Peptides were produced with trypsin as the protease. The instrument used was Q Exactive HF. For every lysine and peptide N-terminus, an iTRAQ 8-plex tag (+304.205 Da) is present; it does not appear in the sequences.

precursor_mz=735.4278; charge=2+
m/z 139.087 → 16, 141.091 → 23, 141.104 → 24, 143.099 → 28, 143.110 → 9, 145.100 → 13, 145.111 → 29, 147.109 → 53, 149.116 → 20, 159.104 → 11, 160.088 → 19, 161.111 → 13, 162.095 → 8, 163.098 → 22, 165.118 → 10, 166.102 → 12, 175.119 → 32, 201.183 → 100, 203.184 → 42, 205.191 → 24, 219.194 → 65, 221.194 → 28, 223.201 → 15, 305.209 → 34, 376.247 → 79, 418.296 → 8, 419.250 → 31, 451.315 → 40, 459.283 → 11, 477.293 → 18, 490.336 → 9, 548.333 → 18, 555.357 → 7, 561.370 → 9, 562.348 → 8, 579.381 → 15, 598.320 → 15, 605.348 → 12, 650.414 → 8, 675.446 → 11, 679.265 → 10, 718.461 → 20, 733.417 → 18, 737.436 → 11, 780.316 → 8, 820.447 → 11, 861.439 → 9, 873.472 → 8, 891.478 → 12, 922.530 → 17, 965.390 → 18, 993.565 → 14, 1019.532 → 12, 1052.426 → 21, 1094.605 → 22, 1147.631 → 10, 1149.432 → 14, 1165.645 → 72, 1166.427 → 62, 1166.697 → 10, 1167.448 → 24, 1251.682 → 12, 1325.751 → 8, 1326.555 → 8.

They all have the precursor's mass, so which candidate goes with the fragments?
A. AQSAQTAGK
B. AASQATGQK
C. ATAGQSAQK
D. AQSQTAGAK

C - ATAGQSAQK. For the b and y ions, the match counts are 6 for A, 8 for B, 15 for C and 8 for D.

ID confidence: secure, 99%
Identified fragments: 451.315 y1, 579.381 y2, 650.414 y3, 737.436 y4, 922.530 y6, 993.565 y7, 1094.605 y8, 376.247 b1, 477.293 b2, 548.333 b3, 605.348 b4, 733.417 b5, 820.447 b6, 891.478 b7, 1019.532 b8, 562.348 y2-17, 459.283 b2-18, 873.472 b7-18, 305.209 tag ion